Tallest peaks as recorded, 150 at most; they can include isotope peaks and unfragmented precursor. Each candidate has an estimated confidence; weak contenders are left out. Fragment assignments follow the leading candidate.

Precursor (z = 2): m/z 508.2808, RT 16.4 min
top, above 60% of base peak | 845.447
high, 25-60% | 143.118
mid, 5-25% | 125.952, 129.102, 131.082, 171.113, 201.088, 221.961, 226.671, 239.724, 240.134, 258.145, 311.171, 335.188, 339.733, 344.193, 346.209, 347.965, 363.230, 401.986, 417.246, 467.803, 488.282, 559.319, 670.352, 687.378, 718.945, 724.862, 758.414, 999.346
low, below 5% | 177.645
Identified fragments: [(346.209, "y(3) +AQK"), (417.246, "y(4) +A"), (488.282, "y(5) +A"), (559.319, "y(6) +A"), (687.378, "y(7) +Q"), (344.193, "y(7)++"), (758.414, "y(8) +A"), (845.447, "y(9) +S"), (171.113, "b(2) +AV"), (258.145, "b(3) +S"), (670.352, "b(8)"), (129.102, "y(1)-H2O"), (240.134, "b(3)-H2O"), (311.171, "b(4)-H2O"), (143.118, "a(2)")]
Matches:
#1 AVSAQAAAAQK [very high]
Modified residues: none
Formula: C42H74N14O15
Intensity explained: 68%
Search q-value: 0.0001
Source protein: Transcription initiation factor TFIID subunit 4 (TAF4, O00268)
Observed mass: 1014.547 Da
Stretches of unproven order: A1-V2, A9-K11

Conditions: The biological source of the sample is Homo sapiens. Experimental condition: material: primary tumor tissue (sigmoid colon); clinical group: colon adenocarcinoma; extract: HLA class I peptides (W6/32 immunoprecipitation). The peptides went into the measurement without being digested by a protease. Instrument | Orbitrap Ascend.